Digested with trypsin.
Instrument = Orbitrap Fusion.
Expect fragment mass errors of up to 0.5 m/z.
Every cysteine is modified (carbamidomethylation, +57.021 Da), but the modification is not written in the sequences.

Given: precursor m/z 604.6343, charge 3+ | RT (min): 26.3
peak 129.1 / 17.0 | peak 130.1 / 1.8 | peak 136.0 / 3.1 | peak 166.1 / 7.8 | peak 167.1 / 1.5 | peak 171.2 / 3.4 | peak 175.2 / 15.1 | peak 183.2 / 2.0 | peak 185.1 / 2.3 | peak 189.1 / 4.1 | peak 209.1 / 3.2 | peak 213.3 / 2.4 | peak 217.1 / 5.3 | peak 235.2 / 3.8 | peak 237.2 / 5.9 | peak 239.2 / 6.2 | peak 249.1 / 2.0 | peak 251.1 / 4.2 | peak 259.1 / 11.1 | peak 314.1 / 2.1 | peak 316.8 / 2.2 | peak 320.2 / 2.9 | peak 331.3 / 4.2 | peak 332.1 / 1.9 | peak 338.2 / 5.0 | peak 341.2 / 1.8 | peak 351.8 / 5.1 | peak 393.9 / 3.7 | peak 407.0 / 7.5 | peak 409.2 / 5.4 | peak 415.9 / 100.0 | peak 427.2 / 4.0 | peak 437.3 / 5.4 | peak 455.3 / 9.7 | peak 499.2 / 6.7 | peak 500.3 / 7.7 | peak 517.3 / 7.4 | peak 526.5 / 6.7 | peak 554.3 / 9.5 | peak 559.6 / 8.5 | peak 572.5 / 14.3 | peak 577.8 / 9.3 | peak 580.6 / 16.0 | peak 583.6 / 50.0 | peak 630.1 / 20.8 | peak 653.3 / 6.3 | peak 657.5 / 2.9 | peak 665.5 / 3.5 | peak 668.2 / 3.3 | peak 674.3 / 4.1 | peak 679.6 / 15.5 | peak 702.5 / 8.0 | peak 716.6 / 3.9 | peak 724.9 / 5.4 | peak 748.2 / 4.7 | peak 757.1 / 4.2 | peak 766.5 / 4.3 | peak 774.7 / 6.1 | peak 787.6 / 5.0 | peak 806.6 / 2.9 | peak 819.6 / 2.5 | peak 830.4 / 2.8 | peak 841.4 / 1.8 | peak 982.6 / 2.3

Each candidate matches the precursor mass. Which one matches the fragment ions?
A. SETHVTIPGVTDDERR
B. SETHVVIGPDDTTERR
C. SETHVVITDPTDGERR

Choose C, SETHVVITDPTDGERR. How many b and y ions does each candidate match? 10 for A, 13 for B and 19 for C.

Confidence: secure
Fragment matches:
m/z 166.1: y2++
m/z 175.2: y1
m/z 189.1: a2
m/z 217.1: b2
m/z 259.1: y4++
m/z 331.3: y2
m/z 415.9: y7++
m/z 455.3: b4
m/z 517.3: y4
m/z 554.3: b5
m/z 580.6: y10++
m/z 630.1: y11++
m/z 653.3: b6
m/z 679.6: y12++
m/z 766.5: b7
m/z 819.6: b15++
m/z 830.4: y7
m/z 982.6: b9